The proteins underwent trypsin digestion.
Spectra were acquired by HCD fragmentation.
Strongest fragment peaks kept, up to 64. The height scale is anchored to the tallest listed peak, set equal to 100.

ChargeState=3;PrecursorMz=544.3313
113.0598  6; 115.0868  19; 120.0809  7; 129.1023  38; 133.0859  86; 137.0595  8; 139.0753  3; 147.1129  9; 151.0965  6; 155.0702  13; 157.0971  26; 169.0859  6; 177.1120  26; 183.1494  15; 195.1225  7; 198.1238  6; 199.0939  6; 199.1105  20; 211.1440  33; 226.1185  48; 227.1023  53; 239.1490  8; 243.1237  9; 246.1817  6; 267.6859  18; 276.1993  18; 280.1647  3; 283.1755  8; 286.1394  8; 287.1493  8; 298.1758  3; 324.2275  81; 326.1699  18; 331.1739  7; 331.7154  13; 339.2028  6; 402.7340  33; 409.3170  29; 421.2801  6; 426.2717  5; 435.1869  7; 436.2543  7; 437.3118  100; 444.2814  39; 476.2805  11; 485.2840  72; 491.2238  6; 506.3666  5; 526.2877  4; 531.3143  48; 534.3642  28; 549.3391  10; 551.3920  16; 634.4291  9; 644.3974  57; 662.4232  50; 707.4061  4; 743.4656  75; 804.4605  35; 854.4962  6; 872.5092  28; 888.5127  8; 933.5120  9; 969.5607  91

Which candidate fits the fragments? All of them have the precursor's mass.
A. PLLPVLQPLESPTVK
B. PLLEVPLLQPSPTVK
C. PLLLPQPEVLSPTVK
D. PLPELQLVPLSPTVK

Answer: C

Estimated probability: 0.99
Ions assigned: b4 (437.3118), y9 (969.5607), b3 (324.2275), y7 (743.4656), y9++ (485.2840), y6 (644.3974), internal PE (227.1023), b6 (662.4232), internal PQ (226.1185), y5 (531.3143), y4 (444.2814), y1-H2O (129.1023), b2 (211.1440), a4 (409.3170), b5 (534.3642), y8 (872.5092), internal PEV (326.1699), a2 (183.1494), y9-H2O++ (476.2805), a6 (634.4291), y1 (147.1129), internal SPT (286.1394), b8 (888.5127), internal LPQP (436.2543), y8-H2O (854.4962), internal PQ-CO (198.1238), y2 (246.1817), internal LPQ (339.2028), y4-H2O (426.2717), a5 (506.3666), internal PEVLS (526.2877), internal LSP (298.1758), internal LSP-H2O (280.1647)